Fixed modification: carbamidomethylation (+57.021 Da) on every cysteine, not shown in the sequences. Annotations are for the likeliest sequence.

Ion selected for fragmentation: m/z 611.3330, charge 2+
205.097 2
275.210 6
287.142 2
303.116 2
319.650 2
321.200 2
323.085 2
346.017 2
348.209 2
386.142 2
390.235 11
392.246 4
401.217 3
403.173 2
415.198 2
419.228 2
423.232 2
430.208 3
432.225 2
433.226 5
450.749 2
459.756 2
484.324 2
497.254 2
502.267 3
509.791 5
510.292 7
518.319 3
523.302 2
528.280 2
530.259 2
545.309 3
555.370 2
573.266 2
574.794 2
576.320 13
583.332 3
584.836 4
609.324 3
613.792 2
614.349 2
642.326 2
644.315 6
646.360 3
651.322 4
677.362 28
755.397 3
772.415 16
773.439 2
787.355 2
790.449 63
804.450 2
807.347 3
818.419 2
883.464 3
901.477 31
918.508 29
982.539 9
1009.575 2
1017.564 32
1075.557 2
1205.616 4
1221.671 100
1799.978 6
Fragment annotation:
205.097,b2
275.210,y2
390.235,y3
401.217,LTW internal
415.198,b4-NH3
430.208,WDK internal
432.225,b4
450.749,y7-H2O++
459.756,y7++
528.280,b5-NH3
545.309,b5
576.320,y4
646.360,b6
677.362,y5
790.449,y6
901.477,y7-NH3
918.508,y7
1017.564,y8
1075.557,b9
1221.671,precursor
Sequence: GFVQLTWDKK
Chance of being right: 99%
Elemental formula: C58H88N14O15
Theoretical neutral mass: 1220.6554 Da
Error: -3.2 ppm
Explained intensity: 71%
Bond coverage: 8 of 9
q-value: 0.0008
From protein: Outer membrane receptor for ferrienterochelin and colicins (SAMN05444388_108106, A0A1M5RDD6)
Observed mass: 1220.651 Da
Peptide ends: one end was not made by the enzyme
Order not shown by the fragments: G1-F2

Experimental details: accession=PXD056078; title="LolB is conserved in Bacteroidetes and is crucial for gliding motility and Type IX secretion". The sample was obtained from Flavobacterium johnsoniae. Proteolytic enzyme: trypsin. MS used: timsTOF Pro.